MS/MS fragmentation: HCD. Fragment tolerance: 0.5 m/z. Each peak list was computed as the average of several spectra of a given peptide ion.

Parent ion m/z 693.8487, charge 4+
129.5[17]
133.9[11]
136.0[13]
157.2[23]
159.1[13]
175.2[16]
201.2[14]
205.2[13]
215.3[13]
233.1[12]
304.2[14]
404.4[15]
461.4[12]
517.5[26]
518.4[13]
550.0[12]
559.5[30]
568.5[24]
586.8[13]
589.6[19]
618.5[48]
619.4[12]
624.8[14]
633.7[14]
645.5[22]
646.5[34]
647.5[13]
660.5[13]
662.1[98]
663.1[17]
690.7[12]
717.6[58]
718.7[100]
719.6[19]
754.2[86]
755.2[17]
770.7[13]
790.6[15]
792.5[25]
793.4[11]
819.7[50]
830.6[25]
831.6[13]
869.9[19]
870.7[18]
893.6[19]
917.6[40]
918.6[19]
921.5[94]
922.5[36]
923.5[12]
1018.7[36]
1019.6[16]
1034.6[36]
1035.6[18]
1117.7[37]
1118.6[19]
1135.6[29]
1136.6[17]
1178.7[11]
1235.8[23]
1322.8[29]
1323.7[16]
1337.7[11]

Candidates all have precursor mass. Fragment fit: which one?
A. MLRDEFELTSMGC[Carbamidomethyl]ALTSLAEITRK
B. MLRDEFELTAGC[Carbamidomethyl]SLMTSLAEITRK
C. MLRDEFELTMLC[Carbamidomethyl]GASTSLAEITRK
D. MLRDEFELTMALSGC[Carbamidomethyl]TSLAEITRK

Which one? D, MLRDEFELTMALSGC[Carbamidomethyl]TSLAEITRK.

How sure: 99%
Peaks accounted for: y3 404.4 | y4 517.5 | y5 646.5 | y6 717.6 | y7 830.6 | y8 917.6 | y9 1018.7 | y10 1178.7 | y11 1235.8 | y12 1322.8 | y12 2+ 662.1 | y13 2+ 718.7 | y14 2+ 754.2 | y15 2+ 819.7 | b3 2+ 201.2 | b5 645.5 | b6 792.5 | b7 921.5 | b7 2+ 461.4 | b8 1034.6 | b9 1135.6 | b9 2+ 568.5 | b11 1337.7 | b9-H2O 1117.7 | a7 893.6 | y5 isotope 647.5 | b6 isotope 793.4 | y7 isotope 831.6 | y8 isotope 918.6 | b7 isotope 922.5 | y9 isotope 1019.6 | b8 isotope 1035.6 | b9 isotope 1136.6 | y12 isotope 1323.7